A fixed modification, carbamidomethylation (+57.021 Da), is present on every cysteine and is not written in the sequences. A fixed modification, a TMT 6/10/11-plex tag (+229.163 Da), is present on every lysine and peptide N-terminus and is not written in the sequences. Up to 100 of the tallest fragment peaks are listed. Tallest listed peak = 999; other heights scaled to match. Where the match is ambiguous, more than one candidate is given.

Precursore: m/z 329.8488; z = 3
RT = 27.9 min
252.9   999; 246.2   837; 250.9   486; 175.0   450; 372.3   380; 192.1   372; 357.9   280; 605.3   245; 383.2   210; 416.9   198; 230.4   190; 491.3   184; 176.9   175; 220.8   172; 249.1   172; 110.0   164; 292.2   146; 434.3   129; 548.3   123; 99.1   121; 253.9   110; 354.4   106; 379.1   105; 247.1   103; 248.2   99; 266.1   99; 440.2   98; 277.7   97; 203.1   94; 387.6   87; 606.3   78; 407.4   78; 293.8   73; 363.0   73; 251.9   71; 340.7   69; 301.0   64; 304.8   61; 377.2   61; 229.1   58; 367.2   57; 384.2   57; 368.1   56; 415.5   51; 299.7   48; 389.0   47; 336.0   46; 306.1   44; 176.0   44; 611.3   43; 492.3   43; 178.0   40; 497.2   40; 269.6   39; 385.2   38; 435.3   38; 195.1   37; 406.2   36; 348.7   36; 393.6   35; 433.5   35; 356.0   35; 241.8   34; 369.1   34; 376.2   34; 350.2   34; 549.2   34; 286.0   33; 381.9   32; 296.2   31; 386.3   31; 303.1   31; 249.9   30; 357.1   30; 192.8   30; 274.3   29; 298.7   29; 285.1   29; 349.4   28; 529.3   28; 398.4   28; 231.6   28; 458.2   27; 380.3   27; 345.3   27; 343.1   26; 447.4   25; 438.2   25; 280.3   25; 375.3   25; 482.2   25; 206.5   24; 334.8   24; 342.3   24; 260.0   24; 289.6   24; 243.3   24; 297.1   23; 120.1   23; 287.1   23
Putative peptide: FGGGGHAR
Confidence in the match: high
Modifications: only the fixed ones
Chemical formula: C40[13C]4H67N14[15N]O11
Calculated mass: 986.5249 Da
Matched intensity: 37%
Bond coverage: 7 of 7
Measured neutral mass: 986.525 Da
Stretches of unproven order: none
Peak identities: immonium H at 110.0, immonium F at 120.1, y1 at 175.0, y3^2 at 192.1, y4^2 at 220.8, y2 at 246.2, y5^2 at 249.1, y6^2 at 277.7, y3 at 383.2, y3 M+1 at 384.2, b2 at 434.3, b2 M+1 at 435.3, y4 at 440.2, b3 at 491.3, b3 M+1 at 492.3, y5 at 497.2, b4 at 548.3, b4 M+1 at 549.2, b5 at 605.3, b5 M+1 at 606.3, y7 at 611.3

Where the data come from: Taxonomy: Pelagomonas calceolata. Proteolytic enzyme: trypsin. The instrument was LTQ Orbitrap Velos, and the fragmentation method was CID. Fragment m/z values are accurate only to about 0.5.